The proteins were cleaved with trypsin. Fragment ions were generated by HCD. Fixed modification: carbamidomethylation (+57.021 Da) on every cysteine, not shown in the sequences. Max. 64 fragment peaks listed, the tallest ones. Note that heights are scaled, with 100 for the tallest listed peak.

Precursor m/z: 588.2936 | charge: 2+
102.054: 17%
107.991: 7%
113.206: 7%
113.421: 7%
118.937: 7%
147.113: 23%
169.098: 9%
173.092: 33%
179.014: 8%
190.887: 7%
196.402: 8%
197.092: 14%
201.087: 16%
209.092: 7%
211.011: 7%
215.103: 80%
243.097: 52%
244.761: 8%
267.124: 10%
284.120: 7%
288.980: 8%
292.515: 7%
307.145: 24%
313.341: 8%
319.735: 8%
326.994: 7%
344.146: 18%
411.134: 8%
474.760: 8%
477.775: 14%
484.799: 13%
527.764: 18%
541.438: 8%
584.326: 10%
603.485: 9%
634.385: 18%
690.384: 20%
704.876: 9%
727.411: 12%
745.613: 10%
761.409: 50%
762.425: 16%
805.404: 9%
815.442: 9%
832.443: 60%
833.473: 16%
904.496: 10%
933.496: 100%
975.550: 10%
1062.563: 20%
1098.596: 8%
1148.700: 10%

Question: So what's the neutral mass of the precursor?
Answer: It comes to 1174.573 Da, via (m/z − 1.00728) × 2.

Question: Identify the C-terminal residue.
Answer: Residue: lysine (K).

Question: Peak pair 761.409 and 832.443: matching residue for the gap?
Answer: Between the peaks lies a gap of 71.034, matching alanine (A), for which the residue mass is 71.037.

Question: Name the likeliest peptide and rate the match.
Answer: [Acetyl]-AETAANRICK - almost certain

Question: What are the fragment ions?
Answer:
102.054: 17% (E immonium)
107.991: 7% (?)
113.206: 7% (?)
113.421: 7% (?)
118.937: 7% (?)
147.113: 23% (y1)
169.098: 9% (?)
173.092: 33% (internal-TA)
179.014: 8% (?)
190.887: 7% (?)
196.402: 8% (?)
197.092: 14% (?)
201.087: 16% (?)
209.092: 7% (?)
211.011: 7% (?)
215.103: 80% (a2)
243.097: 52% (b2)
244.761: 8% (?)
267.124: 10% (?)
284.120: 7% (?)
288.980: 8% (?)
292.515: 7% (?)
307.145: 24% (y2)
313.341: 8% (?)
319.735: 8% (?)
326.994: 7% (?)
344.146: 18% (b3)
411.134: 8% (?)
474.760: 8% (?)
477.775: 14% (?)
484.799: 13% (?)
527.764: 18% (?)
541.438: 8% (?)
584.326: 10% (?)
603.485: 9% (?)
634.385: 18% (?)
690.384: 20% (?)
704.876: 9% (?)
727.411: 12% (?)
745.613: 10% (?)
761.409: 50% (y6)
762.425: 16% (?)
805.404: 9% (?)
815.442: 9% (?)
832.443: 60% (y7)
833.473: 16% (?)
904.496: 10% (?)
933.496: 100% (y8)
975.550: 10% (?)
1062.563: 20% (?)
1098.596: 8% (?)
1148.700: 10% (?)

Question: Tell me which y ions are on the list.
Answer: y1, y2, y6, y7 and y8.

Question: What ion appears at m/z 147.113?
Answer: At m/z 147.113 the ion is y1, which denotes the last residue (K), charge 1+.

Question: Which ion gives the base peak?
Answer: Peak at m/z 933.496, assigned y8: the last 8 residues (TAANRICK), charge 1+.

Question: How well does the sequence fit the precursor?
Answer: -3.2 ppm, based on a calculated m/z of 588.2955.